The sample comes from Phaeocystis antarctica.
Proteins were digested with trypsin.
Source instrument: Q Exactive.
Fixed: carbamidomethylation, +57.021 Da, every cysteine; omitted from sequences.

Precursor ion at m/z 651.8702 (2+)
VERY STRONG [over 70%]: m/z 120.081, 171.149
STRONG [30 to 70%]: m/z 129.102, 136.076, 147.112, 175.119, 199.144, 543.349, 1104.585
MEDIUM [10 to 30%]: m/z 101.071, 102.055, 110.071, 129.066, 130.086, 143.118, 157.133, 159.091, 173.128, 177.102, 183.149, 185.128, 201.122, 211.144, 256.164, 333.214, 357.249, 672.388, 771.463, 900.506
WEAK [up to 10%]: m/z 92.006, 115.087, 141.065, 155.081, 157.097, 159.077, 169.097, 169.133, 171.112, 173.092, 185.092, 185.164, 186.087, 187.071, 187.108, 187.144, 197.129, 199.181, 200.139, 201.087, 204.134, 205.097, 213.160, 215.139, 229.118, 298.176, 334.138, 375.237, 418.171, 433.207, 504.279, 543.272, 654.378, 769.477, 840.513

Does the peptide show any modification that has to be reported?
None to report.

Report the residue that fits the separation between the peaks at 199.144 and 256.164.
The residue mass of glycine (G) is 57.021, which matches the gap of 57.020.

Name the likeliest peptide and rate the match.
- VVGFEVEPLSVK	high

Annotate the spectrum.
Imm-E 102.055, Imm-F 120.081, y1-H2O 129.102, y1-NH3 130.086, y1 147.112, int. VG 157.097, int. SV-H2O 169.097, a2 171.149, int. LS-CO 173.128, int. GF-CO 177.102, int. PL-CO 183.149, int. SV 187.108, b2 199.144, int. LS 201.122, int. GF 205.097, int. PL 211.144, int. EV 229.118, b3 256.164, int. PLS 298.176, y3 333.214, int. GFE 334.138, int. VGFE 433.207, y5 543.349, y6-H2O 654.378, y6 672.388, y7 771.463, y8 900.506, y10 1104.585